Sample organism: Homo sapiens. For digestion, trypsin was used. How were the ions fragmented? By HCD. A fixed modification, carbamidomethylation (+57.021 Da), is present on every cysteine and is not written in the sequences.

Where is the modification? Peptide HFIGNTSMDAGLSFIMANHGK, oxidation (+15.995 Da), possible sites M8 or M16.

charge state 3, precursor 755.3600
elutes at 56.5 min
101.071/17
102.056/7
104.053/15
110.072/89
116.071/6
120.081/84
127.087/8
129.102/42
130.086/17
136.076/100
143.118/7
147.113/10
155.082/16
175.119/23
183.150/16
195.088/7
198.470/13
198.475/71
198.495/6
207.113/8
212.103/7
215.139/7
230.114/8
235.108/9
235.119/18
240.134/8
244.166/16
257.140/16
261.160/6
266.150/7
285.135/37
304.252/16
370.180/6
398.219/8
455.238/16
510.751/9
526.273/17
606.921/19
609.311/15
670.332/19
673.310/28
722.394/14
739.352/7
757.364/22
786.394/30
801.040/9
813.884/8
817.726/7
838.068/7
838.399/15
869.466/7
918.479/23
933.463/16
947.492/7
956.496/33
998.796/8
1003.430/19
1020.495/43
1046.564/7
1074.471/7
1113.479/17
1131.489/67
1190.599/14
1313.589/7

Assigned site M16: HFIGNTSMDAGLSFIM[+15.9949]ANHGK. The evidence from y7 at 786.394, y9 at 1020.495 and b11 at 1131.489 fits M16 and not M8.

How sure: 0.99
Ion assignments:
104.053,immonium M
110.072,immonium H
120.081,immonium F
129.102,y1-H2O
130.086,y1-NH3
147.113,y1
195.088,int HG
207.113,int SF-CO
235.108,int SF
257.140,a2
261.160,int FI
285.135,b2
370.180,b7-H2O++
398.219,b3
455.238,b4
510.751,y9++
526.273,y5
609.311,y6-CH4SO
670.332,b6
673.310,y6
722.394,y7-CH4SO
739.352,b7-H2O
757.364,b7
786.394,y7
869.466,y8-CH4SO
933.463,y8
956.496,y9-CH4SO
1003.430,b9
1020.495,y9
1074.471,b10
1113.479,b11-H2O
1131.489,b11
1190.599,y11
1313.589,b13-H2O